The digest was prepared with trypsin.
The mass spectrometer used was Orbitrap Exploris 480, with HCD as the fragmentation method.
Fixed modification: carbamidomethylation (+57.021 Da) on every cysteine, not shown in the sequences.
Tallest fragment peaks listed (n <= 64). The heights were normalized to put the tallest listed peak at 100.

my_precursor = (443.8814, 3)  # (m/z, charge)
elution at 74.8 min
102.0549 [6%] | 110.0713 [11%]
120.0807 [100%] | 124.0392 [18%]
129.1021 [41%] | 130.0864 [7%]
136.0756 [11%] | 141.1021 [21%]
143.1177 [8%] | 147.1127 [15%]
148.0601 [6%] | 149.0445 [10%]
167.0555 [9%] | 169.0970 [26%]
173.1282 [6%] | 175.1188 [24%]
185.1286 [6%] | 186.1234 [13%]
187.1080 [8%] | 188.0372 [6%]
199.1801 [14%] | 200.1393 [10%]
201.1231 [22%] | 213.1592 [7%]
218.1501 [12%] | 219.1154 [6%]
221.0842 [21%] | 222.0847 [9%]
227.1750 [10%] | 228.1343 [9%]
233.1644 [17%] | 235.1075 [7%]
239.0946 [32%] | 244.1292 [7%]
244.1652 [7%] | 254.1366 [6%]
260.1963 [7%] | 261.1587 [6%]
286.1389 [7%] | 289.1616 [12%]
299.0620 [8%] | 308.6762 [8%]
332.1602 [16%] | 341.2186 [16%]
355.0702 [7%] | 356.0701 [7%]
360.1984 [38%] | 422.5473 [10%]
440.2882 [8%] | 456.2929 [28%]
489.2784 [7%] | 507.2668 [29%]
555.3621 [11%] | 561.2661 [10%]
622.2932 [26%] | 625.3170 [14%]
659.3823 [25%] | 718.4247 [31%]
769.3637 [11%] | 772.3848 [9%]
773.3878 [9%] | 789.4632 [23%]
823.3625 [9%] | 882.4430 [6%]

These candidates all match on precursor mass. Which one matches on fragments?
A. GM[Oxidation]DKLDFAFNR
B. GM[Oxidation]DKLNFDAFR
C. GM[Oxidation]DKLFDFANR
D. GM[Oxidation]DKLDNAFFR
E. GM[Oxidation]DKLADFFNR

Final answer: C, GM[Oxidation]DKLFDFANR. b and y ions with a match: 8 for A, 4 for B, 10 for C, 4 for D and 5 for E.

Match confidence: confident
Peaks accounted for:
120.0807 Imm-F
175.1188 y1
254.1366 y4^2
289.1616 y2
360.1984 y3
422.5473 prec-64^3
507.2668 y4
561.2661 b5
622.2932 y5
769.3637 y6
823.3625 b7
882.4430 y7